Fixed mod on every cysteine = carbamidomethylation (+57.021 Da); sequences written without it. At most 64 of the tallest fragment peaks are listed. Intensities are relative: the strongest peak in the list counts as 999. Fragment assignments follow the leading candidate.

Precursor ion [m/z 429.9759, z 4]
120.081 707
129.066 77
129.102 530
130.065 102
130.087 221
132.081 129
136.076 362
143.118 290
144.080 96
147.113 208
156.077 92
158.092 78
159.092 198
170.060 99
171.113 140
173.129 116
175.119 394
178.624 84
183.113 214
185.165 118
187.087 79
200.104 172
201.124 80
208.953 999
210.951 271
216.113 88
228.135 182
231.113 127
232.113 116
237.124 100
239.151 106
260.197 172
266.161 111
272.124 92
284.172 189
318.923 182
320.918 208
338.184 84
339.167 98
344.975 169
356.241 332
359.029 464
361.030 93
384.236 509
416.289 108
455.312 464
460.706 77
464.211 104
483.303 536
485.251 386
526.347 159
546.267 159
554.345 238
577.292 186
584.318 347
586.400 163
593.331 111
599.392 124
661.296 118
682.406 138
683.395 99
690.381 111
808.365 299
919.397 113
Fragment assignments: 147.113 y1, 284.172 y2, 546.267 y4, 661.296 y5, 808.365 y6, 384.236 b4, 483.303 b5, 554.345 b6, 682.406 b7, 129.102 y1-18, 130.087 y1-17, 266.161 y2-18, 919.397 y7-17, 239.151 b2-17, 120.081 b2-17^2+, 356.241 a4, 455.312 a5, 526.347 a6, 228.135 int(GAV)
Leading candidate: VRGAVAQVQFDDFHK
Estimated probability: 0.99
Theoretical neutral mass: 1715.8744 Da; Precursor error: +0.1 ppm; Backbone bonds with an ion: 9 of 14; Observed mass: 1715.874 Da

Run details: The biological material was derived from Elysia crispata. The enzyme used for digestion was trypsin. The spectra come from Q Exactive, and fragmentation was by HCD.